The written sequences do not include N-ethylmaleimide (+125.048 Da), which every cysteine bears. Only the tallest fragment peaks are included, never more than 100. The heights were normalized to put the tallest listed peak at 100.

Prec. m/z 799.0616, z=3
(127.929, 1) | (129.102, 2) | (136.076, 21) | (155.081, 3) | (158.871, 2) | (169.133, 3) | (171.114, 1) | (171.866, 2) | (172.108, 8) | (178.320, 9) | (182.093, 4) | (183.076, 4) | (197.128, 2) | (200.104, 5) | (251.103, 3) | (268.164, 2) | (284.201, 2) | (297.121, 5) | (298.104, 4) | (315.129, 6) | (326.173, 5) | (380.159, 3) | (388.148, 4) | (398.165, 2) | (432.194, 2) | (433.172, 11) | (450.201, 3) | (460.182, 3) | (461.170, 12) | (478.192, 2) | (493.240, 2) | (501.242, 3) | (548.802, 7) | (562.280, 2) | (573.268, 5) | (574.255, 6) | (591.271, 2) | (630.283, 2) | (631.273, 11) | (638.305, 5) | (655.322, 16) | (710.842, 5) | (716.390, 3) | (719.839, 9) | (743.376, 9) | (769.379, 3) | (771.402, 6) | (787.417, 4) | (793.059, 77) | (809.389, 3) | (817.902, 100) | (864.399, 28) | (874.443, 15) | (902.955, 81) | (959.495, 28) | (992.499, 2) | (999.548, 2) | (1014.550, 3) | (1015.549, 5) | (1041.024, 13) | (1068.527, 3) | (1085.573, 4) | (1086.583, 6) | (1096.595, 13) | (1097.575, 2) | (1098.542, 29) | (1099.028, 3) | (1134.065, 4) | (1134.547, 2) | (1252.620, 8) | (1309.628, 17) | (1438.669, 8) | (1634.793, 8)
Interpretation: QADYLGLPVEGPYKPEHYRY, 99%
PTMs: none
Formula: C112H159N27O32
Monoisotopic mass: 2394.1644 Da
Intensity explained: 85%
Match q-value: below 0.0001
Neutral mass: 2394.163 Da
Cleavage: one end was not made by the enzyme
Ion assignments:
* 501.242 = y3+
* 638.305 = y4+
* 864.399 = y6+
* 992.499 = y7+
* 1252.620 = y9+
* 1309.628 = y10+
* 655.322 = y10++
* 1438.669 = y11+
* 719.839 = y11++
* 769.379 = y12++
* 1634.793 = y13+
* 817.902 = y13++
* 874.443 = y14++
* 902.955 = y15++
* 959.495 = y16++
* 1041.024 = y17++
* 1098.542 = y18++
* 1134.065 = y19++
* 200.104 = b2+
* 315.129 = b3+
* 478.192 = b4+
* 591.271 = b5+
* 710.842 = y11-H2O++
* 809.389 = y13-NH3++
* 182.093 = b2-H2O+
* 183.076 = b2-NH3+
* 297.121 = b3-H2O+
* 298.104 = b3-NH3+
* 460.182 = b4-H2O+
* 461.170 = b4-NH3+
* 573.268 = b5-H2O+
* 574.255 = b5-NH3+
* 630.283 = b6-H2O+
* 631.273 = b6-NH3+
* 743.376 = b7-H2O+
* 1068.527 = b10-H2O+
* 1099.028 = b19-NH3++
* 172.108 = a2+
* 450.201 = a4+
* 793.059 = precursor-H2O+++
* 155.081 = GP internal
* 169.133 = PV-CO internal
* 171.114 = LG internal
* 197.128 = PV internal
* 268.164 = GLP internal
* 326.173 = PVE internal
* 136.076 = Imm-Y

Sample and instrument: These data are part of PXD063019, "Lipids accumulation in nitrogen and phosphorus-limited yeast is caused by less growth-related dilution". Species in the dataset: Yarrowia lipolytica and Rhodotorula toruloides. Digestion of the proteins employed trypsin. Fragmentation type: HCD.